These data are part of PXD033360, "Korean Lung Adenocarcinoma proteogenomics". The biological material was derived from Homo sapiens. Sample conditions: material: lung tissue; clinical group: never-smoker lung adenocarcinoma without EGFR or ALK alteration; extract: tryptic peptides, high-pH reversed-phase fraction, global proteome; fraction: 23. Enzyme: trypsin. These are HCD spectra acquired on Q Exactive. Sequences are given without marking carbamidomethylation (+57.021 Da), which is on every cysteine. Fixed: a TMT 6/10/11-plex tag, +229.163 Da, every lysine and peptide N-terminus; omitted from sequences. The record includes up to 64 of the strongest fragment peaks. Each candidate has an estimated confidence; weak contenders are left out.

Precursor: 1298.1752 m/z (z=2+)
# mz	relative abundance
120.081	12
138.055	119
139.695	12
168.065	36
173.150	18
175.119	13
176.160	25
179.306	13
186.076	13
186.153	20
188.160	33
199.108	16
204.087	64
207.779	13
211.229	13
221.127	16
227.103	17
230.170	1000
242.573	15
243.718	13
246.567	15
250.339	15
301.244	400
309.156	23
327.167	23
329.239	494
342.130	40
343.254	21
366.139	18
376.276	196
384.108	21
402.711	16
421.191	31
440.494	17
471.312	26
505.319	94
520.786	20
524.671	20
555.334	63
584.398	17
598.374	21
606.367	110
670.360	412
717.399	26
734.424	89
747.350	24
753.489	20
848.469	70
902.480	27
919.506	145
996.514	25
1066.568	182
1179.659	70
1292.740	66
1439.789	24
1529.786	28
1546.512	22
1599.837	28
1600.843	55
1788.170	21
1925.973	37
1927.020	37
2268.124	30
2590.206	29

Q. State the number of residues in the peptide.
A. It contains 18 residues.

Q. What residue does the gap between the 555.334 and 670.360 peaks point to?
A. The gap equals 115.026 and corresponds to aspartate (D), which has a residue mass of 115.027.

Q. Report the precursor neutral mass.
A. The value is 2594.336 Da, the product of (m/z − 1.00728) and 2.

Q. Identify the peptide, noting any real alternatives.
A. VPEDPTQCFLLFANQTEK
Estimated confidence: 0.99

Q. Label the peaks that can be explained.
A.
y1 376.28
y2 505.32
y3 606.37
y4 734.42
y5 848.47
y6 919.51
y7 1066.57
y8 1179.66
y9 1292.74
y11 1599.84
b1 329.24
b3 555.33
b4 670.36
b7 996.51
b11 1529.79
y4-NH3 717.40
y6-NH3 902.48
a1 301.24
internal PT 199.11
internal PE 227.10
internal PTQ-H2O 309.16
internal PTQ 327.17
internal PED 342.13
internal CFL 421.19
internal PTQCFL 747.35
F immonium 120.08
cleaved tag 230.17